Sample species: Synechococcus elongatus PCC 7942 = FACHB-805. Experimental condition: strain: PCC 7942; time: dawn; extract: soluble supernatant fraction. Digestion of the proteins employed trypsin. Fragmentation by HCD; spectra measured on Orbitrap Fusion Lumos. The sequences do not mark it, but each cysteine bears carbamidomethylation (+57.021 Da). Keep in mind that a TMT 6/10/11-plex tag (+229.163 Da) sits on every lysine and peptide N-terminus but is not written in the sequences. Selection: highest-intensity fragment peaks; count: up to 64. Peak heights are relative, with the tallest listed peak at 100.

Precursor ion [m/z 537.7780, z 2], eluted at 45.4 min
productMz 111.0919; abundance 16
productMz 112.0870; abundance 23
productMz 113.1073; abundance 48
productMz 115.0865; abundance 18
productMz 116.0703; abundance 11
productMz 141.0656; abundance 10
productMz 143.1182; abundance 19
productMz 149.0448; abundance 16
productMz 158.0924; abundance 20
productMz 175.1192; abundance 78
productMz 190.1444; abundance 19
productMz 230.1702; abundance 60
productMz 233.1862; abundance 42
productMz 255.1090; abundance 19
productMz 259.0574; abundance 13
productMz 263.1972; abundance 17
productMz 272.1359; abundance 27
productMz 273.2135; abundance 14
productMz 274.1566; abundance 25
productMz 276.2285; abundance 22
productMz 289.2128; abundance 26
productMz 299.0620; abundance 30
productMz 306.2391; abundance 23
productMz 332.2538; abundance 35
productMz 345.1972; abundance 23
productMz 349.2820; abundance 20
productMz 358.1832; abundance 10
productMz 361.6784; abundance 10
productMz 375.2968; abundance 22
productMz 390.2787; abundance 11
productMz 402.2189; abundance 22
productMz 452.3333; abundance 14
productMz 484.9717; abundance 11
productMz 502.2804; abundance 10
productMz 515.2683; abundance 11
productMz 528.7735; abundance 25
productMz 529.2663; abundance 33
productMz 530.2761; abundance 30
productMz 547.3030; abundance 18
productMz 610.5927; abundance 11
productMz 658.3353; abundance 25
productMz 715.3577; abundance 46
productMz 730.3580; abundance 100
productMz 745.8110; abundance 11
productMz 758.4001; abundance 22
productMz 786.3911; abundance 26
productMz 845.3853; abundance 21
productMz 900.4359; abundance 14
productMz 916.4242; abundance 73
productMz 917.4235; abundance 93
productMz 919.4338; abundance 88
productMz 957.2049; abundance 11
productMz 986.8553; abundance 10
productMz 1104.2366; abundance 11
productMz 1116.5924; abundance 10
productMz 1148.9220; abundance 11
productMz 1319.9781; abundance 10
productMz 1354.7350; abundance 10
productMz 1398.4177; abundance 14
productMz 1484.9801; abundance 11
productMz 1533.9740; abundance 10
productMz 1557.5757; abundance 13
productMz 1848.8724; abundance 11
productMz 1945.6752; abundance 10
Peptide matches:
- DGQQGANR (confidence 99%)
Modifications: only the fixed ones; Formula: C39[13C]4H72N15[15N]O16; Precursor mass error: -0.2 ppm; Explained intensity: 37%; Bonds covered: 7 of 7; Neutral mass: 1073.541 Da
Explained peaks:
  112.0870 imm. R-17
  158.0924 y1-17
  175.1192 y1
  230.1702 whole tag
  272.1359 y2-17
  345.1972 b1
  402.2189 b2
  502.2804 a3
  528.7735 precursor-18^2
  529.2663 precursor-17^2
  530.2761 b3
  658.3353 b4
  715.3577 b5
  730.3580 y7
  758.4001 a6
  786.3911 b6
  900.4359 b7